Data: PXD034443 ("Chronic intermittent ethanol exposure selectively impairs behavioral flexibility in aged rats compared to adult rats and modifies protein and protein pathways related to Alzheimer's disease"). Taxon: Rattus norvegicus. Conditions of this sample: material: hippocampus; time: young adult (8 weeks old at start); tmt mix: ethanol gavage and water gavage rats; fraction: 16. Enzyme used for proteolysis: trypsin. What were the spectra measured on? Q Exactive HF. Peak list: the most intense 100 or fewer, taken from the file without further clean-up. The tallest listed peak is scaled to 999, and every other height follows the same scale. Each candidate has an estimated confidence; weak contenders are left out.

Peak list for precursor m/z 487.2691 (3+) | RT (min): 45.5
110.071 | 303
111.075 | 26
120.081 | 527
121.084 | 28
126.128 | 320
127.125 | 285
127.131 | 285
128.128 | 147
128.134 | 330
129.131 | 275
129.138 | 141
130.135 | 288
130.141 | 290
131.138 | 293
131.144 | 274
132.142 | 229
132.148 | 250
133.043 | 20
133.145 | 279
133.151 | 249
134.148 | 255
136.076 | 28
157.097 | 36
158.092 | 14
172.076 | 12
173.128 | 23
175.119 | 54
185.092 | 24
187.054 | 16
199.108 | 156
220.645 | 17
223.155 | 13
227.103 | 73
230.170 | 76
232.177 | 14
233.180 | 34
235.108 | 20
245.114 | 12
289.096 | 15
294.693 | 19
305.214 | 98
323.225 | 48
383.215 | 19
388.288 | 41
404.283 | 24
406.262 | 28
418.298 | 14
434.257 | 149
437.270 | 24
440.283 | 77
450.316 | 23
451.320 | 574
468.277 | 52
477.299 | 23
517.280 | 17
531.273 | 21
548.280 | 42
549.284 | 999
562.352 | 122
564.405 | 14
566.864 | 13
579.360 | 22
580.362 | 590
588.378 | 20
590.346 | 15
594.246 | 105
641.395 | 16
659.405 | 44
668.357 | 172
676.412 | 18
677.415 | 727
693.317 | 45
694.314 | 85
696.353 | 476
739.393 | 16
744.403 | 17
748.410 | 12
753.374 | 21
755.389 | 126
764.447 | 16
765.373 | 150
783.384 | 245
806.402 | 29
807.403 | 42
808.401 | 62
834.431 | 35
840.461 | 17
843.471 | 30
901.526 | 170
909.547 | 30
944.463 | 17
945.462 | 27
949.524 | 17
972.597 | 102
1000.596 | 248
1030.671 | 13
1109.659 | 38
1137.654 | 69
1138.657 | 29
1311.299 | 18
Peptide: (tmtpro)-EDFSPEK(tmtpro)
Certainty: 99%
Mods: a TMTpro tag on the N-terminus and a TMTpro tag on K7 | Mass error: +0.2 ppm | Bond coverage: 6 of 6 | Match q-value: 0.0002 | Protein: Microtubule-associated protein 1B (Map1b, P15205) | Position in protein: 1462-1468 | Organism: Rattus norvegicus | Observed mass: 1458.785 Da
Ions assigned:
549.284  b2
677.415  y3
580.362  y2
451.320  y1
120.081  imm. F
696.353  b3
128.134  reporter ion
126.128  reporter ion
131.138  reporter ion
130.141  reporter ion
130.135  reporter ion
127.131  reporter ion
127.125  reporter ion
133.145  reporter ion
129.131  reporter ion
131.144  reporter ion
134.148  reporter ion
132.148  reporter ion
133.151  reporter ion
783.384  b4
132.142  reporter ion
668.357  a3
199.108  int(PE-CO)
765.373  b4-H2O
434.257  b1
128.128  reporter ion
129.138  reporter ion
755.389  a4
562.352  y2-H2O
305.214  intact tag
227.103  int(PE)
659.405  y3-H2O
157.097  int(SP-CO)
121.084  imm. F M+1
406.262  a1
185.092  int(SP)
531.273  b2-H2O
235.108  int(FS)
764.447  y4